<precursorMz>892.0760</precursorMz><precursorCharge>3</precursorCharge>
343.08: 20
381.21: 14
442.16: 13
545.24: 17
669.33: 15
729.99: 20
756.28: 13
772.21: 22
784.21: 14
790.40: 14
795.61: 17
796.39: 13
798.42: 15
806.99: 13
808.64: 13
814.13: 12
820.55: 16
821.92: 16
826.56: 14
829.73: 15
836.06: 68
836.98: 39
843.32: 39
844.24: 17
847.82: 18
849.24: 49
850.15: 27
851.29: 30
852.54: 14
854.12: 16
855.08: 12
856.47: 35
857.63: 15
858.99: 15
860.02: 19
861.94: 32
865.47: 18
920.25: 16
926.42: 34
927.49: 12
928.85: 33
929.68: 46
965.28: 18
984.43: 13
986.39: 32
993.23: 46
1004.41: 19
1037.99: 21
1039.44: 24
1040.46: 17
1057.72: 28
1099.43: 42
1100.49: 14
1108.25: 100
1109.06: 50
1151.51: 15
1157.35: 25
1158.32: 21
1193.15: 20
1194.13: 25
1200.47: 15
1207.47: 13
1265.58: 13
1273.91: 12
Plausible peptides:
* EC[+57.0215]AVTEKGEPTC[+57.0215]LC[+57.0215]IEQC[+57.0215]KPHK [99%]
Modified residues: carbamidomethylation on C2, carbamidomethylation on C12, carbamidomethylation on C14 and carbamidomethylation on C18
Elemental formula: C109H180N32O38S4
Theoretical neutral mass: 2673.2019 Da
Cleavages seen: 12 of 21
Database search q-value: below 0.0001
From protein: Follistatin-related protein 1 (FSTL1, Q12841)
Order not fixed by the main ion series: G8-E9, P10-C14, E16-Q17, C18-K19, P20-K22
Annotated peaks:
343.08: 20 <b3-H2O>
381.21: 14 <y3>
442.16: 13 <b4-H2O>
545.24: 17 <unassigned>
669.33: 15 <y5>
729.99: 20 <unassigned>
756.28: 13 <unassigned>
772.21: 22 <y19³⁺>
784.21: 14 <unassigned>
790.40: 14 <unassigned>
795.61: 17 <unassigned>
796.39: 13 <unassigned>
798.42: 15 <unassigned>
806.99: 13 <unassigned>
808.64: 13 <unassigned>
814.13: 12 <unassigned>
820.55: 16 <unassigned>
821.92: 16 <unassigned>
826.56: 14 <unassigned>
829.73: 15 <unassigned>
836.06: 68 <y13²⁺>
836.98: 39 <unassigned>
843.32: 39 <unassigned>
844.24: 17 <unassigned>
847.82: 18 <unassigned>
849.24: 49 <y21³⁺>
850.15: 27 <unassigned>
851.29: 30 <unassigned>
852.54: 14 <unassigned>
854.12: 16 <unassigned>
855.08: 12 <unassigned>
856.47: 35 <unassigned>
857.63: 15 <unassigned>
858.99: 15 <unassigned>
860.02: 19 <unassigned>
861.94: 32 <unassigned>
865.47: 18 <unassigned>
920.25: 16 <unassigned>
926.42: 34 <y7>
927.49: 12 <y7 M+1>
928.85: 33 <y15²⁺>
929.68: 46 <unassigned>
965.28: 18 <unassigned>
984.43: 13 <unassigned>
986.39: 32 <b9-H2O>
993.23: 46 <y16²⁺>
1004.41: 19 <b9>
1037.99: 21 <unassigned>
1039.44: 24 <y8>
1040.46: 17 <y8 M+1>
1057.72: 28 <y17²⁺>
1099.43: 42 <unassigned>
1100.49: 14 <unassigned>
1108.25: 100 <y18²⁺>
1109.06: 50 <unassigned>
1151.51: 15 <unassigned>
1157.35: 25 <unassigned>
1158.32: 21 <unassigned>
1193.15: 20 <y20²⁺>
1194.13: 25 <unassigned>
1200.47: 15 <unassigned>
1207.47: 13 <unassigned>
1265.58: 13 <unassigned>
1273.91: 12 <unassigned>

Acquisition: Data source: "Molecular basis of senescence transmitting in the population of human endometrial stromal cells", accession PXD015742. Organism of origin: Homo sapiens. Conditions of this sample: strain: endometrial stromal cells from menstrual blood; material: conditioned medium (secretome); treatment: sublethal H2O2 oxidative stress (senescent); time: 7 days after oxidative stress; medium: serum-free DMEM/F12, 16 h conditioning. The proteins had been digested by trypsin. Source instrument: LTQ Orbitrap Velos. Fragment tolerance: 0.5 m/z.